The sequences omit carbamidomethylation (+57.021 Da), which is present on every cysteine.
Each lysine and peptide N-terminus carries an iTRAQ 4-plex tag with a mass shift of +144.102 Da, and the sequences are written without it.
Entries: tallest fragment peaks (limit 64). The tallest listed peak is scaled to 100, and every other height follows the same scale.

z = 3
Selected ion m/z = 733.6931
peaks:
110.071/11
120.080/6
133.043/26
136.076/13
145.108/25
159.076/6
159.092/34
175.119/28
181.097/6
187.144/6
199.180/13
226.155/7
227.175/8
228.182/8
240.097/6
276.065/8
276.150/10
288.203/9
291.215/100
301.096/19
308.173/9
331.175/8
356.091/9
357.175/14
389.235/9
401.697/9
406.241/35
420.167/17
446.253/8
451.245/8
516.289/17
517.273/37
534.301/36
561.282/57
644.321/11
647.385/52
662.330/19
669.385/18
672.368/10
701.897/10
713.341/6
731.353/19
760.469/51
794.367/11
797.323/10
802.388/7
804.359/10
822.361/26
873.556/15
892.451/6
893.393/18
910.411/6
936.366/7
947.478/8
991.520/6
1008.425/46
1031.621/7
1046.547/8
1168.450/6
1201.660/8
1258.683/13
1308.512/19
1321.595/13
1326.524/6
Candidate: MLGDTCADCGTILLQDK, 99%
PTMs: only the fixed ones; Chemical formula: C85[13C]6H155N23[15N]2O31S3; Calculated mass: 2198.0625 Da; Precursor error: -2.3 ppm; Explained intensity: 65%
Ion assignments:
- 133.043: imm. C(cam)
- 145.108: whole tag
- 159.076: internal GT
- 199.180: internal IL-CO
- 227.175: internal IL
- 276.065: internal DC
- 276.150: b_1
- 291.215: y_1
- 357.175: internal LQD
- 389.235: b_2
- 406.241: y_2
- 446.253: b_3
- 516.289: y_3-H2O
- 517.273: y_3-NH3
- 534.301: y_3
- 561.282: b_4
- 644.321: b_5-H2O
- 647.385: y_4
- 662.330: b_5
- 760.469: y_5
- 794.367: a_6
- 822.361: b_6
- 873.556: y_6
- 893.393: b_7
- 1008.425: b_8
- 1031.621: y_8
- 1168.450: b_9
- 1308.512: b_11-H2O
- 1326.524: b_11

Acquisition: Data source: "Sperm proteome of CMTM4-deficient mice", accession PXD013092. Sample organism: Mus musculus. Proteins were proteolysed with trypsin. Measurements were performed with Q Exactive as the instrument.